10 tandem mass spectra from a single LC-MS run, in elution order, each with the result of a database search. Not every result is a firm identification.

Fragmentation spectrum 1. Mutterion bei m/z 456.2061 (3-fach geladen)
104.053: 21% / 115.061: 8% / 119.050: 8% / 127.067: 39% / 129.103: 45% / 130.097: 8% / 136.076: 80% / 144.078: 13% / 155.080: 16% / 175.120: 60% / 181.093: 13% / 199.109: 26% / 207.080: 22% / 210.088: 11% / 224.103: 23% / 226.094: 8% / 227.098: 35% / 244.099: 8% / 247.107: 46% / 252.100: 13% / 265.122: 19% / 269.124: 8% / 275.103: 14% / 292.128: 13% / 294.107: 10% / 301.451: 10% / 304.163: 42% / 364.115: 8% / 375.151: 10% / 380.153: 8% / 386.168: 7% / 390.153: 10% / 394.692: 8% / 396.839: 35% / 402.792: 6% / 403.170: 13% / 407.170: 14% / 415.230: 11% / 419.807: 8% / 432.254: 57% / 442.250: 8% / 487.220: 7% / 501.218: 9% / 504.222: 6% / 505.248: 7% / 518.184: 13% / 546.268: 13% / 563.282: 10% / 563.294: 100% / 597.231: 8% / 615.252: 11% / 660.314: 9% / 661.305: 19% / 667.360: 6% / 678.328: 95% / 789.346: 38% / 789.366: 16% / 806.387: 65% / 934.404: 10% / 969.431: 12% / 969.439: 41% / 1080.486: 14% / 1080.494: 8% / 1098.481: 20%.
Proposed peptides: {"NGPEYQDMKER": 0.99}
Chemical formula: C56H87N17O21S
From protein: Lipoyl synthase (lipA, Q8NNJ0)
Observed mass: 1365.596 Da
Peak labels: 563.294 [y4]; 678.328 [y5]; 136.076 [imm Y]; 806.387 [y6]; 175.120 [y1]; 432.254 [y3]; 304.163 [y2]; 969.439 [y7]; 104.053 [imm M]; 1098.481 [y8]; 661.305 [y5-NH3]; 155.080 [internal-GP]; 789.366 [y6-NH3]; 1080.486 [y8-H2O]; 292.128 [internal-YQ]; 252.100 [b3-NH3]; 144.078 [a2]; 546.268 [y4-NH3]; 415.230 [y3-NH3]; 660.314 [y5-H2O]; 269.124 [b3]; 380.153 [b4-H2O]; 394.692 [y6-H2O++]

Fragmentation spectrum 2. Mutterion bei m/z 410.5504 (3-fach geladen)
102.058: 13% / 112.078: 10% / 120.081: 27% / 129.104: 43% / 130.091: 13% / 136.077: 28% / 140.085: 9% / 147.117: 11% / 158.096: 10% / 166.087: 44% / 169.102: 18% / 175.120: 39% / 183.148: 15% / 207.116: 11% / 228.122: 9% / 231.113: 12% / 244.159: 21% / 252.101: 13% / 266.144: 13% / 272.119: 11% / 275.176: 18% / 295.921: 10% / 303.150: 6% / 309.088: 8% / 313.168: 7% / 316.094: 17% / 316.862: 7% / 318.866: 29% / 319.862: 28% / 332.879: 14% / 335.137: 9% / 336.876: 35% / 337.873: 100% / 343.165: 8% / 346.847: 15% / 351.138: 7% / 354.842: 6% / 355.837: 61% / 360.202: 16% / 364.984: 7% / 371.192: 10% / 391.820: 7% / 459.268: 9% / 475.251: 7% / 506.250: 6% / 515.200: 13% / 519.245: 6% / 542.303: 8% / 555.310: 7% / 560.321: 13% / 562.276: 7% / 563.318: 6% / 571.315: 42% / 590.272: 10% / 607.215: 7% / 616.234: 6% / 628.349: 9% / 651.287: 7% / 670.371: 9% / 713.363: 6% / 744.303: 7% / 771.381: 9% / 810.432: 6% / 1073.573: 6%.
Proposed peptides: {"KHGAEFTVNAR": 0.90}
Chemical formula: C53H84N18O16
From protein: Alcohol dehydrogenase (Cgl2807, Q8NLX9)
Observed mass: 1228.629 Da
Peak labels: 175.120 [y1]; 120.081 [imm F]; 360.202 [y3]; 560.321 [y5]; 158.096 [y1-NH3]; 459.268 [y4]; 771.381 [b7]; 542.303 [y5-H2O]

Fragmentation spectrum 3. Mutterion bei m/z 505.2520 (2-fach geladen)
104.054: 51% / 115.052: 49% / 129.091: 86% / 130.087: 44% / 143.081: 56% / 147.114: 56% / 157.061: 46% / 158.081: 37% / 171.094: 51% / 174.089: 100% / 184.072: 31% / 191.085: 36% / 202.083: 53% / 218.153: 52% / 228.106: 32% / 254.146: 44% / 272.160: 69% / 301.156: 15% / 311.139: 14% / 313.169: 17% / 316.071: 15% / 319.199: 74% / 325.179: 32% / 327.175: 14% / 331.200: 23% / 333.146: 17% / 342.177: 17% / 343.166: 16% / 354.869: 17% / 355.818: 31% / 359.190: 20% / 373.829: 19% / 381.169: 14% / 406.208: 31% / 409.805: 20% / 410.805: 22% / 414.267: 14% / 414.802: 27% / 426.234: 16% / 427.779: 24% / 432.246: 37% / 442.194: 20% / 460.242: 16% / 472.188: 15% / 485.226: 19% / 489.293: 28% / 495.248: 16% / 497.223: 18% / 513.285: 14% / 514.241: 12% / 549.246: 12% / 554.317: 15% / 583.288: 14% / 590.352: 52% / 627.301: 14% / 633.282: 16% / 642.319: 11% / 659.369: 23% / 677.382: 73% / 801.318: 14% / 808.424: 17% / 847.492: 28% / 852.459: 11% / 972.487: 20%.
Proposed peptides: unidentified
Observed mass: 1008.489 Da

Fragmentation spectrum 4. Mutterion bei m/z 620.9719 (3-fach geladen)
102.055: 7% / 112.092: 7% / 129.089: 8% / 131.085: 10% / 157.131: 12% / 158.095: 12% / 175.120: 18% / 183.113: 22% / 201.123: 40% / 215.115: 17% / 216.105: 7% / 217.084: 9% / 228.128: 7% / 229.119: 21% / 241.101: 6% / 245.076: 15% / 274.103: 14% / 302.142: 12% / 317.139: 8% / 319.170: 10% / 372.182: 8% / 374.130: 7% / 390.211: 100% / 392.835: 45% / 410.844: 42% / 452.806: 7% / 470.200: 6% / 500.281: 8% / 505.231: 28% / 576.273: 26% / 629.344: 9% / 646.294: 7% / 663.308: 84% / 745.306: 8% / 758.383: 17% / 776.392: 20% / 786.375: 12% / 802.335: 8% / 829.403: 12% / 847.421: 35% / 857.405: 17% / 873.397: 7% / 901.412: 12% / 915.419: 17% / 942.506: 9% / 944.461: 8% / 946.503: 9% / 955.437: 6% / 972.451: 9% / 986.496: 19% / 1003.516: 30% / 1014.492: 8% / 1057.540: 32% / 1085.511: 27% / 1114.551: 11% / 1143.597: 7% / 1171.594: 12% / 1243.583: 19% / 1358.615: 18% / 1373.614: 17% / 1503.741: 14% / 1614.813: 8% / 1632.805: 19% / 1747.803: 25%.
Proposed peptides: {"IDEETNRGVAISADASGR": 0.99}
Chemical formula: C74H125N25O31
From protein: Phosphoribosylformylglycinamidine synthase subunit PurL (purL, Q8NMI5)
Observed mass: 1859.894 Da
Peak labels: 390.211 [y4]; 663.308 [y7]; 201.123 [a2]; 847.421 [y9]; 1003.516 [y11]; 505.231 [y5]; 1085.511 [b10]; 576.273 [y6]; 1747.803 [y17]; 229.119 [b2]; 776.392 [y8]; 1632.805 [y16]; 986.496 [y11-NH3]; 175.120 [y1]; 758.383 [y8-H2O]; 215.115 [y2-NH3]; 915.419 [b8]; 245.076 [internal-DE]; 1503.741 [y15]; 274.103 [internal-SAD]; 158.095 [y1-NH3]; 829.403 [y9-H2O]; 302.142 [y3-NH3]; 319.170 [y3]; 217.084 [internal-DE-CO]; 946.503 [y10]; 1014.492 [b9]; 1614.813 [y16-H2O]; 102.055 [imm E]

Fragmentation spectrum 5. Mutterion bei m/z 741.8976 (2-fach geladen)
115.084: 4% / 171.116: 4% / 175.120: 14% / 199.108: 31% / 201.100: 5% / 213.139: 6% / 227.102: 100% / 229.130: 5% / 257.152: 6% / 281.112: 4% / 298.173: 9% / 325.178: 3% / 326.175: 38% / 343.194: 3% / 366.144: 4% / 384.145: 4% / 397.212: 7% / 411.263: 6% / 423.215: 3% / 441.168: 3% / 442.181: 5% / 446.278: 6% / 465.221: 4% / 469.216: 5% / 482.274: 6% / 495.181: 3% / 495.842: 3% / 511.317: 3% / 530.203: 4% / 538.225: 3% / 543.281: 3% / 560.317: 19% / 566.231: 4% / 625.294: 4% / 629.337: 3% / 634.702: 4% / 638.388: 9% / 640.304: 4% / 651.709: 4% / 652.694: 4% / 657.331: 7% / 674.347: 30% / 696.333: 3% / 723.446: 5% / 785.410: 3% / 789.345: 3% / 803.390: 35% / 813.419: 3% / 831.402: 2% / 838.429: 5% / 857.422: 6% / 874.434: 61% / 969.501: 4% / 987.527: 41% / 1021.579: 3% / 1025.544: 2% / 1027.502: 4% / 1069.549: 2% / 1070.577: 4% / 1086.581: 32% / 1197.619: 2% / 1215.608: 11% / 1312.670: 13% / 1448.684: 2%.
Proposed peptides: {"AVPEVIAENGGTAVR": 0.99}
Chemical formula: C63H107N19O22
From protein: Phosphomannomutase (Cgl0746, Q8NSD0)
Observed mass: 1481.781 Da
Peak labels: 227.102 [internal-PE]; 874.434 [y9]; 987.527 [y10]; 803.390 [y8]; 1086.581 [y11]; 199.108 [internal-PE-CO]; 674.347 [y7]; 560.317 [y6]; 175.120 [y1]; 1312.670 [y13]; 657.331 [y7-NH3]; 397.212 [b4]; 857.422 [y9-NH3]; 446.278 [y4]; 171.116 [b2]; 969.501 [y10-H2O]; 543.281 [y6-NH3]; 1069.549 [y11-NH3]; 1197.619 [y12-H2O]

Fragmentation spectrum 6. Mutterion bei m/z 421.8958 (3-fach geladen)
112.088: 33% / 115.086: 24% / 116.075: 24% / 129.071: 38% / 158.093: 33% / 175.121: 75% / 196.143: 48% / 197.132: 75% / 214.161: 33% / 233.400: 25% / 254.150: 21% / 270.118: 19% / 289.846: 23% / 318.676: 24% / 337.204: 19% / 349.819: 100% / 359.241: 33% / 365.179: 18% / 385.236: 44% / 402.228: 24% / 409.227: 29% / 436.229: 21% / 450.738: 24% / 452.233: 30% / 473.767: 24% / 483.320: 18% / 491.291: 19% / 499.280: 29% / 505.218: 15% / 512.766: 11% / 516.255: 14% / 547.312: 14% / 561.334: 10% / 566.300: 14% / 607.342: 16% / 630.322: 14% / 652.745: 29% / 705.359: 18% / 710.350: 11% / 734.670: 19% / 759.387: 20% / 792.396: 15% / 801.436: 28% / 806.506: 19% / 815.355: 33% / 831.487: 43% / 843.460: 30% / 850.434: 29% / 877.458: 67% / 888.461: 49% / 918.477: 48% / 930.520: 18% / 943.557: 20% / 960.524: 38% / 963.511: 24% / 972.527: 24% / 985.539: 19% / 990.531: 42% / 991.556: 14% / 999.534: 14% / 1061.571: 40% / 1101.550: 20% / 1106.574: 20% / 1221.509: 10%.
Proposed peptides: no confident match
Observed mass: 1262.666 Da

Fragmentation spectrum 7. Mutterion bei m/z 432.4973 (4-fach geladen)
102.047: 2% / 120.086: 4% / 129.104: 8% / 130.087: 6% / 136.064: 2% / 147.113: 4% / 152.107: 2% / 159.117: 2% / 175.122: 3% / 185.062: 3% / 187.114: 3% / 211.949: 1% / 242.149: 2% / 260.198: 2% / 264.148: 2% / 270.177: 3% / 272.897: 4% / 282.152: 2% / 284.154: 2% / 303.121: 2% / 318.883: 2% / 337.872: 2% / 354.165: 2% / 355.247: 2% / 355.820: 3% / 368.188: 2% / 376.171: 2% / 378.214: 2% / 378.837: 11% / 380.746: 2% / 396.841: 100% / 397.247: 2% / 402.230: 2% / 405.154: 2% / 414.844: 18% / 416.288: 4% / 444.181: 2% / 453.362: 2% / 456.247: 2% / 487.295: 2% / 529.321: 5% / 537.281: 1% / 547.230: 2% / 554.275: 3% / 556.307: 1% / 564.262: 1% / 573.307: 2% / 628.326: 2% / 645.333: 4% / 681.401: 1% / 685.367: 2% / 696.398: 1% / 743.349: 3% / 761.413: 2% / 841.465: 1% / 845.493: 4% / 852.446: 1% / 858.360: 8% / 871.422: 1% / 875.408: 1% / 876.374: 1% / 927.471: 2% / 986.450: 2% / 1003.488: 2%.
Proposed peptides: {"VDDAIRDGDKIIGVIK": 0.80}
Observed mass: 1725.960 Da
Peak labels: 130.087 [y1-NH3]; 529.321 [y10++]; 416.288 [y4]; 147.113 [y1]; 260.198 [y2]

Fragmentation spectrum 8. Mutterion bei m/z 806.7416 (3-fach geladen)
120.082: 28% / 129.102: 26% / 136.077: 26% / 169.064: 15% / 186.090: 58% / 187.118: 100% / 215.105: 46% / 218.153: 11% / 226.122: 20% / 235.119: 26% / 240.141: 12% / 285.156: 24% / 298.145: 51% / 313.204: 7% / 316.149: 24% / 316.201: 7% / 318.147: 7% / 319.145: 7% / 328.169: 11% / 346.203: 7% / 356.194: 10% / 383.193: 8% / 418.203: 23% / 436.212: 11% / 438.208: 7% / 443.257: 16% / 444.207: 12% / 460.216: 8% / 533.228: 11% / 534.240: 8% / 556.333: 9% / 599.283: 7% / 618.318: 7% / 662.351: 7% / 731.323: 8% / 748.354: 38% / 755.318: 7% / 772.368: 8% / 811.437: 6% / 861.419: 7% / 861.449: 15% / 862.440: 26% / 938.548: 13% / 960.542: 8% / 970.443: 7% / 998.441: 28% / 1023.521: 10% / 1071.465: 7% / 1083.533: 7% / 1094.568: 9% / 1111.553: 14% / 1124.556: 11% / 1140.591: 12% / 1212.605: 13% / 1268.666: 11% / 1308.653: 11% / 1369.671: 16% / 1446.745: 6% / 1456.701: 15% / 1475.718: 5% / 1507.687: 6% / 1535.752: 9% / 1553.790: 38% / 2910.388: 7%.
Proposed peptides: {"DVTITSFTPSTQSDRPELPQAK": 0.90}
Chemical formula: C104H168N28O38
From protein: Electron transfer flavoprotein alpha-subunit (Cgl1231, Q8NR33)
Observed mass: 2417.203 Da
Peak labels: 298.145 [b3-H2O]; 215.105 [b2]; 1553.790 [y14]; 120.082 [imm F]; 129.102 [y1-H2O]; 316.149 [b3]; 443.257 [y4]; 938.548 [y8]; 1140.591 [y10]; 1268.666 [y11]; 218.153 [y2]; 1535.752 [y14-H2O]; 346.203 [y3]
Another precursor seems to contribute: GQVIVKPGAYTPHTEFEGSVYVLSKDEGGR (4+, m/z 805.91): 285.156 [b3]; 418.203 [y4]; 533.228 [y5]; 748.354 [y7]

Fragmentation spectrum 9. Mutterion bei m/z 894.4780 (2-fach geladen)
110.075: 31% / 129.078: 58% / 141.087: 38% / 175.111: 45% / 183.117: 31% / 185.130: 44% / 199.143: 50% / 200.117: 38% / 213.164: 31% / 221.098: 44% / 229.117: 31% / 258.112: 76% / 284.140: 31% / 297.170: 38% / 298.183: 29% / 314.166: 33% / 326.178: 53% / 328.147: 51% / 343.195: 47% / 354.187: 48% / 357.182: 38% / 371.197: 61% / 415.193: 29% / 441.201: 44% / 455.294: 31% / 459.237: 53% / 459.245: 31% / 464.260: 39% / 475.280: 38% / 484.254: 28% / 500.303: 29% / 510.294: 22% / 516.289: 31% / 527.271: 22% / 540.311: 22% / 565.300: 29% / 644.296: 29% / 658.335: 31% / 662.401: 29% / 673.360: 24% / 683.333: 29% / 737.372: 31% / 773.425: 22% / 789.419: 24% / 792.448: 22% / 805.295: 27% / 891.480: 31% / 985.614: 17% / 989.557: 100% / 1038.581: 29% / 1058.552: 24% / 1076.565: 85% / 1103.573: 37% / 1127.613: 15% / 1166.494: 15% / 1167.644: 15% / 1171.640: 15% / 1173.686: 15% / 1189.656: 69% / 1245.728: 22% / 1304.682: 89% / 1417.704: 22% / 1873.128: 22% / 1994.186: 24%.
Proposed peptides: {"AGELIDLSPTEFNLLR": 0.90}
Chemical formula: C80H130N20O26
From protein: Two-component system, response regulators consisting of a CheY-like receiver domain and a HTH DNA-binding domain (Cgl2607, Q8NMG8)
Observed mass: 1786.941 Da
Peak labels: 989.557 [y8]; 1304.682 [y11]; 1076.565 [y9]; 258.112 [b3]; 1189.656 [y10]; 371.197 [b4]; 662.401 [y5]; 1058.552 [y9-H2O]; 773.425 [y6-H2O]; 1171.640 [y10-H2O]

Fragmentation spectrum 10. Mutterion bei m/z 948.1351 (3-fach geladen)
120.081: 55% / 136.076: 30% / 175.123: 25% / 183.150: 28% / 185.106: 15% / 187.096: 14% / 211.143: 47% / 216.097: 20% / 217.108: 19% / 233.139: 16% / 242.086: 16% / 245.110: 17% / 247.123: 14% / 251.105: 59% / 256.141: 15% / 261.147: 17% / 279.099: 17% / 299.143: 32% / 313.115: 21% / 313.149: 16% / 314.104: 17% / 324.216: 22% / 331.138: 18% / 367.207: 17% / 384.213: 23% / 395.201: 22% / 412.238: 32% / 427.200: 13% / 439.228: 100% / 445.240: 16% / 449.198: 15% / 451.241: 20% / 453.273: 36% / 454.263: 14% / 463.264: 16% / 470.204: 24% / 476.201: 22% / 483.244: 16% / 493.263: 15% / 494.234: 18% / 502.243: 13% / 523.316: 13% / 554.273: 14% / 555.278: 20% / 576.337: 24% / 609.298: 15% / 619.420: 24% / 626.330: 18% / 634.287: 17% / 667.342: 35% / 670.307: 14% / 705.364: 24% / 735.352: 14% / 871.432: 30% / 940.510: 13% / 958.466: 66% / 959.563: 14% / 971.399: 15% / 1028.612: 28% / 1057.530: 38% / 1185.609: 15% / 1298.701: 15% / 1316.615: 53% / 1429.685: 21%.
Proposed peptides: {"NSPLVIGVGEGENFLGSDVSGFIDYTR": 0.90}
Chemical formula: C126H192N32O43
From protein: Glutamine--fructose-6-phosphate aminotransferase [isomerizing] (glmS, Q8NND3)
Observed mass: 2841.383 Da
Peak labels: 439.228 [y3]; 958.466 [y8]; 120.081 [imm F]; 1316.615 [y12]; 1057.530 [y9]; 667.342 [y5]; 136.076 [imm Y]; 871.432 [y7]; 1429.685 [y13]

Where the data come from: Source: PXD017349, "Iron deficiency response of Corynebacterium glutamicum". Taxon: Corynebacterium glutamicum ATCC 13032. Cells disrupted by bead beating; soluble proteins digested in solution with trypsin; ultrafiltered through a 10 kDa filter; nanoLC-MS/MS shotgun (DDA) and SWATH-MS on a TripleTOF 6600. enzyme=trypsin. The spectra were recorded on TripleTOF 6600.